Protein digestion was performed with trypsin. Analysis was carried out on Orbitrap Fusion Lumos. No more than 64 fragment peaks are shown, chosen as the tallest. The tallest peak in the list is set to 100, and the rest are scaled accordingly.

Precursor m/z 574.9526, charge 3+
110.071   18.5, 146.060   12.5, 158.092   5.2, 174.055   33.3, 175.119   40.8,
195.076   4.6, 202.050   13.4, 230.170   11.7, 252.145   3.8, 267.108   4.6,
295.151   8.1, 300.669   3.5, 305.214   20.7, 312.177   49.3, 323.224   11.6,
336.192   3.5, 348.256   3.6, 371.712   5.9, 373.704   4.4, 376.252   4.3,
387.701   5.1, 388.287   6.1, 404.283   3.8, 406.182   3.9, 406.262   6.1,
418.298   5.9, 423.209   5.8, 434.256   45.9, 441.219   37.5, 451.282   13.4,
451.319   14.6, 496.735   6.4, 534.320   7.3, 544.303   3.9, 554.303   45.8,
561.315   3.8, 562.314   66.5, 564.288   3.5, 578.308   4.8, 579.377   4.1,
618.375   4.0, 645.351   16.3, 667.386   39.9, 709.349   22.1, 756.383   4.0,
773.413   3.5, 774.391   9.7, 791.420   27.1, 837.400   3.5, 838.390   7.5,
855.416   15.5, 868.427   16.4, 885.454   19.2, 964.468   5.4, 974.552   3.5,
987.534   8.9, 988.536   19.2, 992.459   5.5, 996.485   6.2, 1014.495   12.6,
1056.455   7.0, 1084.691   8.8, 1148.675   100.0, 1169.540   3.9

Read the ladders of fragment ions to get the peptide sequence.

Precursor neutral mass is 1721.836 Da (m/z 574.9526, charge state 3+).

y series, C-terminal end first, starting from the mass of water plus a proton (19.018):
y1 175.119: +156.101 = R
y2 312.177: +137.058 = H
y3 441.219: +129.042 = E
y4 554.303: +113.084 = L/I
y5 667.386: +113.083 = L/I
y(n) 885.454: +218.068 = maybe A + M(+15.99), or M + S; order not shown
y(n) 1014.495: +129.041 = E
Taking the last y ion from MH+ leaves 708.35 = a gap of unknown composition

b series, read from the N-terminus, starting from a proton (1.007):
b1 434.256: +433.249 = E with the terminal +304.21
b2 562.314: +128.058 = Q
b3 709.349: +147.035 = M(+15.99)
b4 838.390: +129.041 = E
b(n) 1056.455: +218.065 = maybe A + M(+15.99), or M + S; order not shown
b(n) 1169.540: +113.085 = L/I

From these steps alone: (+304.21)-EQM(+15.99)E(218.065 Da)LLEHR. L is written for L/I.

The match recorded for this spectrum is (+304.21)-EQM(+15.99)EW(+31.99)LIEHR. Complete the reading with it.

W(+31.99) weighs 218.069, for the gap of 218.065.
The peptide's calculated mass is 1721.837 Da.

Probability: 0.90
Assignments: 110.071 (Imm-H) | 158.092 (y1-17) | 175.119 (y1) | 267.108 (internal EH) | 295.151 (y2-17) | 305.214 (cleaved tag) | 312.177 (y2) | 406.262 (a1) | 423.209 (y3-18) | 434.256 (b1) | 441.219 (y3) | 534.320 (a2) | 544.303 (b2-18) | 554.303 (y4) | 562.314 (b2) | 645.351 (b3-64) | 667.386 (y5) | 709.349 (b3) | 774.391 (b4-64) | 838.390 (b4) | 868.427 (y6-17) | 885.454 (y6) | 992.459 (b5-64) | 996.485 (y7-18) | 1014.495 (y7) | 1056.455 (b5) | 1169.540 (b6)